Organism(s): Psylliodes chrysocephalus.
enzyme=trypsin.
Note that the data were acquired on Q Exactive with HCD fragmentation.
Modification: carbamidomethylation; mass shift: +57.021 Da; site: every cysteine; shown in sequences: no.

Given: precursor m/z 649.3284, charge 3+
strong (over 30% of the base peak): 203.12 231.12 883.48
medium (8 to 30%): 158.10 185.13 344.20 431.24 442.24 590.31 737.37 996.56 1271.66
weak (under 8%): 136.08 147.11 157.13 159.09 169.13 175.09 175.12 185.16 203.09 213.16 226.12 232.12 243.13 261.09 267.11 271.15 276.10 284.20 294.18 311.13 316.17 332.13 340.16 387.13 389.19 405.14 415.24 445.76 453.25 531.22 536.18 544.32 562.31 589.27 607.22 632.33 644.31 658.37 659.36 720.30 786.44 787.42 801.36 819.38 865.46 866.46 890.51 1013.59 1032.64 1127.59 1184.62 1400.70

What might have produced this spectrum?
MVIAMESGMIPQNLHFK, 99%

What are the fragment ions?
- y1, 147.11
- internal IA-28, 157.13
- internal AM-28, 175.09
- internal IA, 185.13
- internal VI-28, 185.16
- internal AM, 203.09
- a2, 203.12
- internal VI, 213.16
- internal PQ, 226.12
- b2, 231.12
- internal ME, 261.09
- internal SGM, 276.10
- internal VIA, 284.20
- y2, 294.18
- internal IAM, 316.17
- internal AME, 332.13
- internal PQN, 340.16
- b3, 344.20
- internal SGMI, 389.19
- internal MESG, 405.14
- b4, 415.24
- y3, 431.24
- y7^2+, 442.24
- internal IPQN, 453.25
- y4, 544.32
- internal PQNLH, 590.31
- y5, 658.37
- internal PQNLHF, 737.37
- b8-18, 801.36
- b8, 819.38
- y7, 883.48
- y8, 996.56
- y10, 1184.62
- y11, 1271.66
- y12, 1400.70

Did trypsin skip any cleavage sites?
There are none.

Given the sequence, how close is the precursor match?
Against the calculated m/z of 649.3281, the error is +0.5 ppm.

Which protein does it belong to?
Fatty acid synthase (PSYICH_LOCUS15116, A0A9P0DBQ1), residues 360 to 376.

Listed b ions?
b2, b3, b4 and b8.